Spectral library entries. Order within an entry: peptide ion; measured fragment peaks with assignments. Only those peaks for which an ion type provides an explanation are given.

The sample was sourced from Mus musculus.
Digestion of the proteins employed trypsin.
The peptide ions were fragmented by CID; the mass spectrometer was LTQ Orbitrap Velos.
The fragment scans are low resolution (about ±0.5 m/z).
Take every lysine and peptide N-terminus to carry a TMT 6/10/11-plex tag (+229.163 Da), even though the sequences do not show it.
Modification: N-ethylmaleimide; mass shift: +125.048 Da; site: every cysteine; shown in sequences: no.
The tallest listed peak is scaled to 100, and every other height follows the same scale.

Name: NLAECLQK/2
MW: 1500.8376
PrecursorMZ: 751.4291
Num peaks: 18
344.2 46 b1
376.3 43 y1
429.4 22 a2
457.3 42 b2
504.4 28 y2
528.3 37 b3
617.4 23 y3
657.4 50 b4
742.8 100 parent-H2O++
845.5 68 y4
846.4 22 y4 isotope
885.4 27 b5
956.4 16 y5-H2O
974.5 62 y5
998.5 23 b6
1045.5 89 y6
1126.6 48 b7
1158.6 54 y7
Confidence: very strong, 99%

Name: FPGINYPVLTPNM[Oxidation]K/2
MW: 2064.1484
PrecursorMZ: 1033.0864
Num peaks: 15
377.3 3 b1
644.4 3 b4
734.4 5 y4
758.4 2 b5
835.4 3 y5
845.3 10 y13++
921.5 5 b6
948.5 2 y6
1001.5 100 b7-NH3
1002.6 14 b7-NH3 isotope
1117.7 2 b8
1144.6 6 y8
1145.6 4 y8 isotope
1331.6 3 b10
1689.9 7 b13
Confidence: very strong, 99%

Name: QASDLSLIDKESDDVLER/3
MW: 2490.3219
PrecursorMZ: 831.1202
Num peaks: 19
516.2 31 b3 or y4
631.4 55 y5
632.4 18 y5 isotope
660.3 45 y9++
744.4 9 b5
803.4 8 a6
813.5 9 b6-H2O
931.2 100 y14++ or b13++
944.5 9 b7
979.7 8 b14-H2O++ or y15-H2O++
988.8 100 y15++ or b14++
1032.3 10 y16++
1038.5 11 b15++
1058.6 8 y17-H2O++
1067.9 22 y17++
1094.8 8 b16++
1159.4 35 b17++
1172.6 27 b9
1173.6 20 b9 isotope
Confidence: very strong, 99%

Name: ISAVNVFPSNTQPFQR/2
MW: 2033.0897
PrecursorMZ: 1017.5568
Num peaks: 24
343.2 8 b1
430.3 9 b2
501.3 16 b3
547.3 15 y4
600.5 22 b4
714.4 37 b5
715.4 9 b5 isotope
813.5 53 b6
960.5 68 b7
961.6 13 b7 isotope
1008.7 36 parent-H2O++
1074.5 100 y9
1075.5 26 y9 isotope
1204.7 8 y10-NH3
1221.5 62 y10
1222.5 17 y10 isotope
1320.6 18 y11
1434.7 49 y12
1435.7 10 y12 isotope
1487.7 18 b12
1533.8 15 y13
1604.7 9 y14
1691.7 33 y15
1692.7 11 y15 isotope
Confidence: very strong, 99%

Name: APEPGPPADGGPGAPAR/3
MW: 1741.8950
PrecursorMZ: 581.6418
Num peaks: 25
284.8 12 y6++
343.2 43 y3
389.8 23 b6++
438.3 8 b7++
473.8 7 b8++
527.3 51 b3
528.4 6 b3 isotope
531.7 96 y12++ or b9++
550.7 5 b10-H2O++
560.0 15 b10++
568.3 20 y6
575.7 8 parent-H2O+++
588.2 5 b11++
599.8 7 y14-H2O++
608.8 67 y14++
625.3 8 y7
656.3 8 b13-H2O++
663.4 18 b5-H2O
665.4 21 b13++
681.3 55 b5
691.9 12 b14-H2O++
700.9 100 b14++
797.3 10 y9
965.5 24 y11
1175.5 9 b11
Confidence: very strong, 99%